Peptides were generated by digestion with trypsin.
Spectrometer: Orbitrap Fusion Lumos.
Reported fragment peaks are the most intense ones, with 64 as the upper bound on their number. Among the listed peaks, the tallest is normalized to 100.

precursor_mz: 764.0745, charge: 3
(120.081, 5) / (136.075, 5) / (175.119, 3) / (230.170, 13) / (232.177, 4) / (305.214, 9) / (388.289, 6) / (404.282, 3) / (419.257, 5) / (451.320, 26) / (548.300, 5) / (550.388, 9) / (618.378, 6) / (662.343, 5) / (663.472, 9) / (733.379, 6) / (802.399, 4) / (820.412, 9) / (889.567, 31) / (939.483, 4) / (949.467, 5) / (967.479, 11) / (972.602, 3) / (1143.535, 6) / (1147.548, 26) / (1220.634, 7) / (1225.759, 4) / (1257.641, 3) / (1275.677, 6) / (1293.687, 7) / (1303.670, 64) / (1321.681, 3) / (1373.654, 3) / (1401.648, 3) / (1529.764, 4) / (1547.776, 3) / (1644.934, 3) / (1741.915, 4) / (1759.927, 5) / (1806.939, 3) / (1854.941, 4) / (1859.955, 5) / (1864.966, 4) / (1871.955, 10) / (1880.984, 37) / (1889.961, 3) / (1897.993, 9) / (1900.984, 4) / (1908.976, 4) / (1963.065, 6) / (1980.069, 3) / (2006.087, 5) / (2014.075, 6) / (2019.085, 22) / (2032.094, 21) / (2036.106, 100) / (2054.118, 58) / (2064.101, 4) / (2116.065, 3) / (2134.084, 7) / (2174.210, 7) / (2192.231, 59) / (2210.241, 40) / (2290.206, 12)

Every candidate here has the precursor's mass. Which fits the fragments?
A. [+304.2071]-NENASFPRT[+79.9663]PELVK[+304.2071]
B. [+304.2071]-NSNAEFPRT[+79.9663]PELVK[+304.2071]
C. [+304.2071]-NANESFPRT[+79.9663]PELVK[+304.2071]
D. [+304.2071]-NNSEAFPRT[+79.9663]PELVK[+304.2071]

Answer: A
How many b and y ions does each candidate match? 13 for A, 10 for B, 11 for C and 10 for D.

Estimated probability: 99%
Fragment matches: imm. F = 120.081; tag ion = 305.214; b1 = 419.257; y1 = 451.320; b2 = 548.300; y2 = 550.388; b3 = 662.343; y3 = 663.472; b4 = 733.379; b5-H2O = 802.399; b5 = 820.412; y5 = 889.567; a6 = 939.483; b6-H2O = 949.467; b6 = 967.479; y6-H3PO4 = 972.602; b8 = 1220.634; y8-H3PO4 = 1225.759; b9-H3PO4 = 1303.670; a9 = 1373.654; b9 = 1401.648; b11-H3PO4 = 1529.764; y12-H3PO4 = 1644.934; b13-H3PO4 = 1741.915; y13-NH3 = 1854.941; y13 = 1871.955; prec = 2290.206